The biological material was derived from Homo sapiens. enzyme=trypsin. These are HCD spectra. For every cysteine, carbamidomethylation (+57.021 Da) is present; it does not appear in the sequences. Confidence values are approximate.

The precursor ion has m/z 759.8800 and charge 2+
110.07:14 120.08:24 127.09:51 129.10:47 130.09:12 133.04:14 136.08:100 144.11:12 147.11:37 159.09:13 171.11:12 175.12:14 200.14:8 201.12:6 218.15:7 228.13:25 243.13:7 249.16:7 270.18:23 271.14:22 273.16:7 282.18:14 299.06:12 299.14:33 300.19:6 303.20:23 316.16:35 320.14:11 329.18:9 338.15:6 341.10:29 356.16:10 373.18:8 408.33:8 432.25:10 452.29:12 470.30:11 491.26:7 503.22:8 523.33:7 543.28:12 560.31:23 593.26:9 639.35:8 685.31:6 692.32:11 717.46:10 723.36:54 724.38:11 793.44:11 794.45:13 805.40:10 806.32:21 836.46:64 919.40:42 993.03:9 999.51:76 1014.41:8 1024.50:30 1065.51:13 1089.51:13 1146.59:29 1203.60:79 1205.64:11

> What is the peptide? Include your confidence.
{"[Carbamyl]-SGKGFYIYQEGVK": "85%"}

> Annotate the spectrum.
imm F = 120.08, y1-18 = 129.10, y1-17 = 130.09, imm Y = 136.08, y1 = 147.11, b3-17 = 299.14, y3 = 303.20, b3 = 316.16, b4-17 = 356.16, b4 = 373.18, y4 = 432.25, y8-18^2+ = 491.26, b5-17 = 503.22, y5-17 = 543.28, y5 = 560.31, y6 = 723.36, y7 = 836.46, y8 = 999.51, y9 = 1146.59, y10 = 1203.60

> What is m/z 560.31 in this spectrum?
The ion y5 accounts for m/z 560.31: the last 5 residues (QEGVK), charge 1+.